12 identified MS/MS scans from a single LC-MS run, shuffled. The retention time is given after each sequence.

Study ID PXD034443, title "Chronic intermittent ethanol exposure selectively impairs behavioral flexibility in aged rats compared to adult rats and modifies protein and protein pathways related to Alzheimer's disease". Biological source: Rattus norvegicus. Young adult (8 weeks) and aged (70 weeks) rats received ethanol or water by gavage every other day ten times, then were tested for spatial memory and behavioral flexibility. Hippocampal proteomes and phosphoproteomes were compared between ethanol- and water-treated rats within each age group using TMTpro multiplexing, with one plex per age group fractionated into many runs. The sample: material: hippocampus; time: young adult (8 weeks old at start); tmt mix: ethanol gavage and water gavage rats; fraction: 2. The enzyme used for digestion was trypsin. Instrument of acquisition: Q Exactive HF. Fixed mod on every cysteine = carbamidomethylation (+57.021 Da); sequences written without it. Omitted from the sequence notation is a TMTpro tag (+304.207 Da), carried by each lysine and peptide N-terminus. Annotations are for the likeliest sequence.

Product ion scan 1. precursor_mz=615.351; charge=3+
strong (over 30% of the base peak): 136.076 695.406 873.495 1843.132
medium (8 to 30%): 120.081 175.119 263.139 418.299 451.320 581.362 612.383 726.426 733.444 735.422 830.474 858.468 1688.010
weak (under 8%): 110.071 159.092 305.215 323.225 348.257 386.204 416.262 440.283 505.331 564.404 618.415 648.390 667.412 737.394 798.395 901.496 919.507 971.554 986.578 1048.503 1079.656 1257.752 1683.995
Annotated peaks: y1+ +R at 175.119, y3+ +LQ at 416.262, y5+ +PV at 612.383, y6+ +N at 726.426, y7+ +F at 873.495, y8+ +I at 986.578, b1+ +L at 418.299, b2+ +Y at 581.362, b3+ +N at 695.406, b4+ +Y at 858.468, b5+ +I at 971.554, a3+ at 667.412, a4+ at 830.474, imm(F) at 120.081, imm(Y) at 136.076, intact tag at 305.215
Candidate sequences:
1) LYNYIFNPVLQR (almost certain, 99%)
Eluted at 101.0 min

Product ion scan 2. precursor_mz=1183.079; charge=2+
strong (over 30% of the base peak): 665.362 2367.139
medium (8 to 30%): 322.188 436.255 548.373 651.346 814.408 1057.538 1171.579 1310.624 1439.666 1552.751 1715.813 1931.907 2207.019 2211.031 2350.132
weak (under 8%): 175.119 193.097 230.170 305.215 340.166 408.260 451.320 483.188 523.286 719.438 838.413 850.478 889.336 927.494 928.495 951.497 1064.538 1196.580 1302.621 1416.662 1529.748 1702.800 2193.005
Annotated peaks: y1+ +R at 175.119, y2+ +F at 322.188, y5+ +TIE at 665.362, y9+ at 1064.538, b1+ +M at 436.255, b2+ +S at 523.286, b3+ +Q at 651.346, b4+ +Y at 814.408, b5+ +L at 927.494, a1+ at 408.260, intact tag at 305.215
Candidate sequences:
1) MSQYLENMNIGDTIEFR (almost certain, 99%)
Eluted at 100.3 min

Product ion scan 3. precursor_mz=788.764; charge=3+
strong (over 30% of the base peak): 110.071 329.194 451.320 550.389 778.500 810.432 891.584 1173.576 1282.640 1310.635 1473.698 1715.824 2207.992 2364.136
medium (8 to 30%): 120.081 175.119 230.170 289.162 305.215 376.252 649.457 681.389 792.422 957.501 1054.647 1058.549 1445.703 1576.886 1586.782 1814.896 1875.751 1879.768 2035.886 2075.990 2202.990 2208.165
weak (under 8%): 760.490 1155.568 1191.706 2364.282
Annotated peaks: y1+ +K at 451.320, y2+ +V at 550.389, y3+ +V at 649.457, y4+ +E at 778.500, y5+ +I at 891.584, y6+ +Y at 1054.647, y7+ +H at 1191.706, b1+ +A at 376.252, b4+ +FGT at 681.389, b5+ +E at 810.432, b6+ +F at 957.501, b7+ +T at 1058.549, b8+ +D at 1173.576, b9+ +H at 1310.635, b10+ +Y at 1473.698, b11+ +I at 1586.782, b12+ +E at 1715.824, b13+ +V at 1814.896, y4-H2O+ at 760.490, b5-H2O+ at 792.422, b8-H2O+ at 1155.568, a9+ at 1282.640, a10+ at 1445.703, p+ at 2364.282, imm(H) at 110.071, imm(F) at 120.081, intact tag at 305.215
Candidate sequences:
1) AFGTEFTDHYIEVVK (almost certain, 99%)
Eluted at 87.7 min

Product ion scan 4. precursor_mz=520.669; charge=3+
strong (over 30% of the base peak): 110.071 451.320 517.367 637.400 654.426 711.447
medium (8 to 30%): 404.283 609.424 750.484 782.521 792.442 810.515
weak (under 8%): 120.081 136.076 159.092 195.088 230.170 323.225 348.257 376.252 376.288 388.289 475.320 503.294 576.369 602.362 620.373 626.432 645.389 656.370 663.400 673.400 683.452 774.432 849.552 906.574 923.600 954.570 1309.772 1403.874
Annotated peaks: y1+ +K at 451.320, y2+ +W at 637.400, y3+ +L at 750.484, y4+ +V at 849.552, y5+ +G at 906.574, b1+ +V at 404.283, b2+ +L at 517.367, b3+ +H at 654.426, b4+ +G at 711.447, b5+ +V at 810.515, b6+ +L at 923.600, y2-NH3+ at 620.373, a1+ at 376.288, a3+ at 626.432, a4+ at 683.452, a5+ at 782.521, int. HG at 195.088, imm(H) at 110.071, imm(W) at 159.092
Candidate sequences:
1) VLHGVLWK (almost certain, 99%)
Eluted at 76.6 min

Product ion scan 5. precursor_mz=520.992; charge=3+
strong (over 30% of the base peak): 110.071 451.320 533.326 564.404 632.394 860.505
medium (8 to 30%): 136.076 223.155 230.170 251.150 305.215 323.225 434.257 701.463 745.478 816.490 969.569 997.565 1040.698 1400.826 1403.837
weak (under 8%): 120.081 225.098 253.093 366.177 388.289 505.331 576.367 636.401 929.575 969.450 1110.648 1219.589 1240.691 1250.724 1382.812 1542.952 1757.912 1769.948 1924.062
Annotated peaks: y1+ +K at 451.320, y2+ +L at 564.404, y3+ +H at 701.463, y4+ +D at 816.490, y5+ +L at 929.575, b1+ +E at 434.257, b2+ +V at 533.326, b3+ +V at 632.394, b4+ +L at 745.478, b5+ +D at 860.505, b6+ +H at 997.565, b7+ +L at 1110.648, a2+ at 505.331, a6+ at 969.569, int. HL-CO at 223.155, int. DH-CO at 225.098, int. HL at 251.150, int. DH at 253.093, int. LDH at 366.177, imm(H) at 110.071, intact tag at 305.215
Candidate sequences:
1) EVVLDHLK (almost certain, 99%)
Eluted at 65.7 min

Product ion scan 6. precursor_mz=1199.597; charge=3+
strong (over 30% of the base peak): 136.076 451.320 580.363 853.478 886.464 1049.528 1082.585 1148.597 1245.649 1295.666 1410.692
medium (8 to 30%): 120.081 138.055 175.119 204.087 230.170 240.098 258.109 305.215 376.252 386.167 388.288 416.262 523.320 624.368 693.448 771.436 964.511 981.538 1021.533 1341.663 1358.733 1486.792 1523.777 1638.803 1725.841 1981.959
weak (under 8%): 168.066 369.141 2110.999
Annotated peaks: y1+ +K at 451.320, y2+ +E at 580.363, y3+ +I at 693.448, y4+ +C at 853.478, y5+ +Q at 981.538, y6+ +T at 1082.585, y7+ +Y at 1245.649, y8+ +I at 1358.733, y9+ +Q at 1486.792, b1+ +A at 376.252, b2+ +F at 523.320, b3+ +T at 624.368, b4+ +F at 771.436, b5+ +D at 886.464, b6+ +Y at 1049.528, b7+ +V at 1148.597, b8+ +F at 1295.666, b9+ +D at 1410.692, b10+ +I at 1523.777, b11+ +D at 1638.803, b12+ +S at 1725.841, b14+ +QQ at 1981.959, b15+ +E at 2110.999, y5-NH3+ at 964.511, a6+ at 1021.533, int. QE-H2O at 240.098, int. QE at 258.109, int. QQE at 386.167, imm(F) at 120.081, imm(Y) at 136.076, intact tag at 305.215
Candidate sequences:
1) AFTFDYVFDIDSQQEQIYTQCIEK (almost certain, 99%)
Eluted at 106.3 min

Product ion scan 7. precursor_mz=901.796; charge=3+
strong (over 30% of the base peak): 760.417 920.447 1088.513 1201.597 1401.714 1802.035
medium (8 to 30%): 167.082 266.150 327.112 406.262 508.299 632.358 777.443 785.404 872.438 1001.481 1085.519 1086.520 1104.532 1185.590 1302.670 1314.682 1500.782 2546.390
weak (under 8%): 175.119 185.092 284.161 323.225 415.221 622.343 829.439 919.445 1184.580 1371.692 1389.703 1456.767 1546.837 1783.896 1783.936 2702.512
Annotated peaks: y1+ +R at 175.119, y4+ +PHV at 508.299, y5+ +N at 622.343, y6+ +Y at 785.404, y7+ +S at 872.438, y8+ +E at 1001.481, y9+ +S at 1088.513, y10+ +L at 1201.597, y11+ +L at 1314.682, y12+ +S at 1401.714, y13+ +V at 1500.782, y16+ +PSV at 1783.936, b1+ +T at 406.262, b3+ +PE at 632.358, b4+ +Q at 760.417, b5+ +C at 920.447, b7+ +PS at 1104.532, b9+ +VV at 1302.670, b10+ +S at 1389.703, y10-NH3+ at 1184.580, b7-H2O+ at 1086.520, b8-H2O+ at 1185.590, b10-H2O+ at 1371.692, int. PS-H2O at 167.082, int. PS at 185.092, int. PSV-H2O at 266.150, int. PSV at 284.161
Candidate sequences:
1) TPEQCPSVVSLLSESYNPHVR (almost certain, 99%)
Eluted at 84.5 min

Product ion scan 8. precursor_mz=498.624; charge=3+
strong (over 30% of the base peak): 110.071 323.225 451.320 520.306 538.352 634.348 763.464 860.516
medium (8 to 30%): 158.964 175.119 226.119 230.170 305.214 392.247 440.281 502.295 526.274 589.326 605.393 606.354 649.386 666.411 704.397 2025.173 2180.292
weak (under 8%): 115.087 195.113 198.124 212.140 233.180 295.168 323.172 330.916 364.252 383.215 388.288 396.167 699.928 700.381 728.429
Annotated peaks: y1+ +K at 451.320, y2+ +S at 538.352, y3+ +Q at 666.411, y4+ +P at 763.464, y5+ +P at 860.516, b1+ +S at 392.247, b2+ +Q at 520.306, b3+ +N at 634.348, y3-NH3+ at 649.386, b2-H2O+ at 502.295, a1+ at 364.252, a3+ at 606.354, int. PP at 195.113, int. PQ-CO at 198.124, int. PQ at 226.119, int. PPQ at 323.172, intact tag at 305.214
Candidate sequences:
1) SQNPPQSK (almost certain, 99%)
Eluted at 30.0 min

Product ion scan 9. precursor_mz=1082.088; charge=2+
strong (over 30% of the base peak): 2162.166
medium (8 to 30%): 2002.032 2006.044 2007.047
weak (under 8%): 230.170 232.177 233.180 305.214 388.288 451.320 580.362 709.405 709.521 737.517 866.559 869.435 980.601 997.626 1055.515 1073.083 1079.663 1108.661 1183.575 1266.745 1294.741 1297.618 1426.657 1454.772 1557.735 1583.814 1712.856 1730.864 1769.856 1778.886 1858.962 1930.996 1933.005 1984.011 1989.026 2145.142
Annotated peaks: y1+ +K at 451.320, y2+ +E at 580.362, y3+ +E at 709.405, y4+ +C at 869.435, y5+ +W at 1055.515, y6+ +Q at 1183.575, y7+ +N at 1297.618, y8+ +E at 1426.657, b1+ +K at 737.517, b2+ +E at 866.559, b3+ +N at 980.601, b4+ +Q at 1108.661, b5+ +W at 1294.741, b6+ +C at 1454.772, b7+ +E at 1583.814, b8+ +E at 1712.856, a1+ at 709.521, a5+ at 1266.745, p-H2O++ at 1073.083, intact tag at 305.214
Candidate sequences:
1) KENQWCEEK (almost certain, 99%)
Eluted at 45.9 min

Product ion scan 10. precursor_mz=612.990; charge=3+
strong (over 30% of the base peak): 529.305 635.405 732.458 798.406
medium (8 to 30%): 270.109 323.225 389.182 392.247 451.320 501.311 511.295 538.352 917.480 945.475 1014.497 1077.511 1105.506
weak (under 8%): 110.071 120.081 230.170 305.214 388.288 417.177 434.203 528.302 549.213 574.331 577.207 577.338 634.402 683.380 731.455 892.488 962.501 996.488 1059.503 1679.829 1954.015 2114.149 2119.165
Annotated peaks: y1+ +K at 451.320, y2+ +S at 538.352, y3+ +P at 635.405, y4+ +P at 732.458, y5+ +C at 892.488, b1+ +S at 392.247, b2+ +H at 529.305, b4+ +PG at 683.380, b5+ +D at 798.406, b6+ +F at 945.475, b7+ +C at 1105.506, b2-H2O+ at 511.295, a2+ at 501.311, a6+ at 917.480, a7+ at 1077.511, int. PGD at 270.109, int. PGDF at 417.177, int. PGDFC at 577.207, imm(H) at 110.071, imm(F) at 120.081, intact tag at 305.214
Candidate sequences:
1) SHPGDFCPPSK (almost certain, 99%)
Eluted at 45.0 min

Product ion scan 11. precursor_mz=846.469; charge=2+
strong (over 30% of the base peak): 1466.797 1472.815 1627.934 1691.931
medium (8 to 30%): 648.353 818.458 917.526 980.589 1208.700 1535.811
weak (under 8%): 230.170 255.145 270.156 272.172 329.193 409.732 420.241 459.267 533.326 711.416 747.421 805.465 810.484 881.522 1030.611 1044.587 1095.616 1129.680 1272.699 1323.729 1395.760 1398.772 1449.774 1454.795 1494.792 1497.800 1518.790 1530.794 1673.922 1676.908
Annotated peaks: y2+ +PR at 272.172, y10+ at 1044.587, y12+ +LD at 1272.699, b1+ +D at 420.241, b2+ +L at 533.326, b3+ +D at 648.353, b4+ +V at 747.421, b5+ +A at 818.458, b6+ +V at 917.526, b7+ +L at 1030.611, b8+ +V at 1129.680, y2-NH3+ at 255.145, y7-CH4SO+ at 711.416, y8-CH4SO+ at 810.484, y9-CH4SO+ at 881.522, y10-CH4SO+ at 980.589, y11-CH4SO+ at 1095.616, y12-CH4SO+ at 1208.700, p+ at 1691.931
Candidate sequences:
1) DLDVAVLVGSM[Oxidation]PR (almost certain, 99%)
Eluted at 90.3 min

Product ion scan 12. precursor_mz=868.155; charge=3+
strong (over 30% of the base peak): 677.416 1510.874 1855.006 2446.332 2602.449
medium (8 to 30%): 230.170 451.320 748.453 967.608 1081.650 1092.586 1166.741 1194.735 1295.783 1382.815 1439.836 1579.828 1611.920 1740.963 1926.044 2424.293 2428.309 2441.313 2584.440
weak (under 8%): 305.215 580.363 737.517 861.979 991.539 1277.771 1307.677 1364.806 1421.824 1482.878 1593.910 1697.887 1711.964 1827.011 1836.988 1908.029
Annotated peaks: y1+ +K at 451.320, y2+ +E at 580.363, y3+ +P at 677.416, y4+ +A at 748.453, y6+ +EN at 991.539, y7+ +T at 1092.586, y10+ +SGA at 1307.677, b1+ +K at 737.517, b3+ +TE at 967.608, b4+ +N at 1081.650, b5+ +L at 1194.735, b6+ +T at 1295.783, b7+ +S at 1382.815, b8+ +G at 1439.836, b9+ +A at 1510.874, b10+ +T at 1611.920, b11+ +E at 1740.963, b12+ +N at 1855.006, b13+ +A at 1926.044, b6-H2O+ at 1277.771, b7-H2O+ at 1364.806, b8-H2O+ at 1421.824, b10-H2O+ at 1593.910, b11-H2O++ at 861.979, b12-H2O+ at 1836.988, b13-H2O+ at 1908.029, a5+ at 1166.741, a9+ at 1482.878, a12+ at 1827.011, p+ at 2602.449, intact tag at 305.215
Candidate sequences:
1) KTENLTSGATENAPEK (almost certain, 99%)
Eluted at 49.1 min